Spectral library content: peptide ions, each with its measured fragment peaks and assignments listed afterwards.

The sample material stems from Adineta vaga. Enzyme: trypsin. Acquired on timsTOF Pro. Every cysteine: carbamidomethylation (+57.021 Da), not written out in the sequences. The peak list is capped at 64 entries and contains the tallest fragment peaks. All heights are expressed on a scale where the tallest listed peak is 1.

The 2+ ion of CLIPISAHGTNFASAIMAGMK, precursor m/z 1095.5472
-----
274.121 | 0.250 (b(2))
280.174 | 0.074
351.207 | 0.117
359.177 | 0.119
359.193 | 0.115
387.204 | 0.412 (b(3))
408.215 | 0.098
410.177 | 0.124 (int(HGTN))
474.232 | 0.076
478.277 | 0.087
479.235 | 0.083
537.255 | 0.101 (y(5))
538.252 | 0.174
597.346 | 0.074 (b(5))
598.344 | 0.081
625.321 | 0.128
635.326 | 0.103
635.342 | 0.076
650.338 | 0.109 (y(6))
651.285 | 0.111
656.329 | 0.111 (b(12)^2+)
659.268 | 0.076
684.377 | 0.075 (b(6))
691.838 | 0.120 (b(13)^2+)
715.348 | 0.079
726.862 | 0.120 (b(14)-17^2+)
755.408 | 0.143 (b(7))
755.427 | 0.097
788.437 | 0.074
809.413 | 0.083
827.434 | 0.123 (b(16)^2+)
828.931 | 0.135
862.380 | 0.088
871.476 | 0.110
885.424 | 0.084
892.467 | 0.225 (b(8))
894.473 | 0.170
902.449 | 1.000 (y(18)^2+)
902.923 | 0.097
957.482 | 0.125
958.990 | 0.169 (y(19)^2+)
1008.431 | 0.133
1026.461 | 0.108
1035.415 | 0.075
1039.499 | 0.108
1050.035 | 0.076
1083.516 | 0.088
1087.030 | 0.254 (precursor-17^2+)
1087.541 | 0.454 (precursor-17^2+ isotope)
1088.954 | 0.147
1089.005 | 0.077
1097.642 | 0.108
1097.947 | 0.110
1098.134 | 0.192
1099.466 | 0.290
1099.949 | 0.428
1102.948 | 0.085
1105.606 | 0.096
1106.081 | 0.086
1119.039 | 0.095
1301.651 | 0.084
1302.395 | 0.218
1303.100 | 0.097
1654.841 | 0.087
-----
Posterior probability: 0.99

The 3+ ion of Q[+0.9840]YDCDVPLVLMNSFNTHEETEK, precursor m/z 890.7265
-----
265.118 | 0.100 (a(2))
310.210 | 0.030 (int(VPL))
390.130 | 0.139 (b(3)-18)
391.092 | 0.025 (int(DCD))
391.126 | 0.039
407.156 | 0.047
439.136 | 0.026
460.250 | 0.021
490.159 | 0.088 (int(DCDV))
506.245 | 0.021 (y(4))
522.170 | 0.037
550.161 | 0.069 (b(4)-18)
574.177 | 0.138
611.272 | 0.029 (y(10)^2+)
611.760 | 0.023
635.287 | 0.073 (y(5))
655.215 | 0.023
665.187 | 0.558 (b(5)-18)
668.302 | 0.038 (y(11)^2+)
669.801 | 0.049
683.199 | 0.114 (b(5))
684.173 | 0.036
719.255 | 0.066
724.810 | 0.021 (y(12)-18^2+)
733.822 | 0.045 (y(12)^2+)
736.261 | 0.176
754.275 | 0.050 (a(6))
755.017 | 0.026 (y(19)^3+)
755.359 | 0.063 (y(19)^3+ isotope)
764.256 | 0.310 (b(6)-18)
769.014 | 0.022
772.356 | 0.048 (y(6))
782.266 | 0.177 (b(6))
790.360 | 0.116 (y(13)^2+)
790.858 | 0.130 (y(13)^2+ isotope)
793.365 | 0.055 (y(20)^3+)
799.359 | 0.030
804.349 | 0.034
829.038 | 0.021
839.891 | 0.113 (y(14)^2+)
842.043 | 0.035
842.651 | 0.036
847.726 | 0.034
848.381 | 0.043
849.371 | 0.028
874.394 | 0.029
879.388 | 0.056
884.735 | 0.040 (precursor-18^3+)
885.063 | 0.140 (precursor-17^3+)
887.214 | 0.023
892.818 | 0.050
896.940 | 0.058
935.956 | 0.030 (y(16)-18^2+)
936.446 | 0.053 (y(16)-17^2+)
944.961 | 1.000 (y(16)^2+)
945.926 | 0.031
994.494 | 0.117 (y(17)^2+)
994.998 | 0.218 (y(17)^2+ isotope)
995.516 | 0.026
1052.007 | 0.170 (y(18)^2+)
1053.044 | 0.024
1132.024 | 0.106 (y(19)^2+)
1181.026 | 0.021 (y(20)-17^2+)
1189.532 | 0.222 (y(20)^2+)
-----
Posterior probability: 0.99

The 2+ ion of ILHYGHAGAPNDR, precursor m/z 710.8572
-----
261.133 | 0.037
301.131 | 0.058 (int(HY))
320.244 | 0.033
336.238 | 0.034 (a(3))
341.147 | 0.034
346.221 | 0.161 (b(3)-18)
358.149 | 0.043 (int(HYG))
364.235 | 0.442 (b(3))
419.706 | 0.043
430.194 | 0.042
442.209 | 0.032
484.211 | 0.072 (y(4)-17)
495.208 | 0.046 (int(HYGH))
499.304 | 0.161 (a(4))
501.246 | 0.156 (y(4))
514.271 | 0.035
527.297 | 0.111 (b(4))
529.245 | 0.130 (y(10)^2+)
529.717 | 0.040
529.753 | 0.037
557.292 | 0.032
559.306 | 0.038
566.308 | 0.038 (b(5)-18)
572.268 | 0.034
572.285 | 0.070 (y(5))
575.263 | 0.042
584.318 | 0.169 (b(5))
586.305 | 0.032
595.289 | 0.039
597.774 | 1.000 (y(11)^2+)
599.269 | 0.061
600.807 | 0.034
602.816 | 0.047
623.273 | 0.055
629.301 | 0.251 (y(6))
630.294 | 0.069
638.811 | 0.035
647.322 | 0.054
654.314 | 0.312 (y(12)^2+)
654.752 | 0.039
659.312 | 0.032
664.265 | 0.046
664.449 | 0.038
685.340 | 0.058
693.835 | 0.057
695.311 | 0.071
700.337 | 0.367 (y(7))
701.853 | 0.184 (precursor-18^2+)
701.878 | 0.074
712.519 | 0.035
721.381 | 0.045 (b(6))
723.389 | 0.044
765.422 | 0.054
792.415 | 0.089 (b(7))
837.394 | 0.320 (y(8))
849.434 | 0.058 (b(8))
883.366 | 0.052
894.416 | 0.813 (y(9))
921.470 | 0.096
924.472 | 0.034
1057.483 | 0.593 (y(10))
1060.477 | 0.073
1131.604 | 0.039
1194.540 | 0.162 (y(11))
-----
Posterior probability: 0.99